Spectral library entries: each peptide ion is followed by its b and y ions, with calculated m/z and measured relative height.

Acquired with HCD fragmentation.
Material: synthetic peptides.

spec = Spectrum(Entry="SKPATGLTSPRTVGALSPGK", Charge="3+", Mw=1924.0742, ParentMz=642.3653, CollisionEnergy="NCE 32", mz=[147.113,204.134,216.134,301.187,388.219,422.232,541.819,585.336,629.362,635.859,692.401,720.912,771.436,806.954,812.954,855.481,1082.632,1169.664,1270.711], intensity=[5,3,23,33,7,1,1,2,2,5,2,9,25,14,1,100,2,2,2], assignment=["y1","y2","b2","y3","y4","b9++","y11++","y12++","y7","y13++","y14++","y15++","y16++","y17++","b17++","y18++","y11","y12","y13"])

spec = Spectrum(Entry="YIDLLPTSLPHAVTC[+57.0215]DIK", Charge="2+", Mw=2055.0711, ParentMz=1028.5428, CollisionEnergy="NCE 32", mz=[147.113,260.197,277.155,392.182,505.266,520.763,535.254,618.350,636.302,671.345,719.872,735.371,776.414,806.408,943.467,1040.519,1153.603,1240.635,1341.683,1438.736,1551.820], intensity=[4,9,24,100,37,4,4,5,10,4,13,4,3,13,5,50,4,4,5,84,6], assignment=["y1","y2","b2","b3","b4","y9++","y4","b5","y5","y12++","y13++","y6","y14++","y7","y8","y9","y10","y11","y12","y13","y14"])

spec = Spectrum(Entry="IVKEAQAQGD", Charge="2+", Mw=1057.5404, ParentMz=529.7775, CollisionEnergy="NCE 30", mz=[134.045,191.066,213.160,319.125,335.200,370.719,390.162,463.259,470.297,518.221,541.334,669.393,740.430,846.395,868.489,945.464], intensity=[49,80,62,25,8,20,15,12,12,9,26,32,39,100,21,24], assignment=["y1","y2","b2","y3","b6++","b7++","y4","b9++","b4","y5","b5","b6","b7","y8","b8","y9"])

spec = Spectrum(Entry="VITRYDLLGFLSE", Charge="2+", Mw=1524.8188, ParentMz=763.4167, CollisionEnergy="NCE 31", mz=[148.060,213.160,235.092,348.177,470.309,487.787,516.298,589.832,665.350,748.399,861.483,974.567,1031.588,1178.657,1291.741,1313.674,1378.773], intensity=[37,6,91,15,3,3,11,5,4,21,27,42,84,100,37,7,3], assignment=["y1","b2","y2","y3","b4","b8++","b9++","b10++","y6","b6","b7","b8","b9","b10","b11","y11","b12"])